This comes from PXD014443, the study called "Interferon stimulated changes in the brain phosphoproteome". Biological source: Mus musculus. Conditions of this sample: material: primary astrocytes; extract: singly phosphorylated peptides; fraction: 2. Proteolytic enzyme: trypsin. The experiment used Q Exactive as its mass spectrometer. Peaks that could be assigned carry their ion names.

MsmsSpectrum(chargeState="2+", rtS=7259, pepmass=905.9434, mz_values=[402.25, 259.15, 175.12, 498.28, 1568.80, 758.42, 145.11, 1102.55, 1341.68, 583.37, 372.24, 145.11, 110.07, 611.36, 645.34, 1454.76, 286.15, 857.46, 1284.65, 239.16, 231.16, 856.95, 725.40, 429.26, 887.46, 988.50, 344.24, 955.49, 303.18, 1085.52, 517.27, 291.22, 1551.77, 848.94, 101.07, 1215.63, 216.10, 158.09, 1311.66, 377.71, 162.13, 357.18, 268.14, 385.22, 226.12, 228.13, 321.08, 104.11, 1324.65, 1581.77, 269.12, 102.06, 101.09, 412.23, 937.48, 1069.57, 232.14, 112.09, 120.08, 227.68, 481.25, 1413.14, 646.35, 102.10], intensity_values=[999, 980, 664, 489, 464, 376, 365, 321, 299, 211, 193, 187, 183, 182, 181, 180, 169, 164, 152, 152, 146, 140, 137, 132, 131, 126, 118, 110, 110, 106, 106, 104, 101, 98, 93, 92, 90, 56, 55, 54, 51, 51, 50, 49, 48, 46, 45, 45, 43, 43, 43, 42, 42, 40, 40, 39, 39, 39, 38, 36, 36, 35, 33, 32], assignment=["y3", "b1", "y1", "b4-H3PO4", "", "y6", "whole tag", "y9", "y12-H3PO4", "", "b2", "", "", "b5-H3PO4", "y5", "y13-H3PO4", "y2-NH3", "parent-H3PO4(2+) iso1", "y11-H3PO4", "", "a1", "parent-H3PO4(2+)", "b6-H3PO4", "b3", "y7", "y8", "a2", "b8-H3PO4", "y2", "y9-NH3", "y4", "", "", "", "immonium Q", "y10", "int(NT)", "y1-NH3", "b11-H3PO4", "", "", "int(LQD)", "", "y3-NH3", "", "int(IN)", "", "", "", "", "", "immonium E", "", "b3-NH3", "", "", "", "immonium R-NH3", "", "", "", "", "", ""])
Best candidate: (+144.10)-NLGS(+79.97)INTELQDVQR
Confidence in the match: almost certain
Other possibilities: -
Modifications: an iTRAQ 4-plex tag on the N-terminus and phosphorylation on S4 | Error: -1.2 ppm | Cleavages seen: 13 of 13 | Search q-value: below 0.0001 | Protein match: Vesicle-trafficking protein SEC22b (Sec22b, O08547) | Location: 134-147 | Order not fixed by the main ion series: none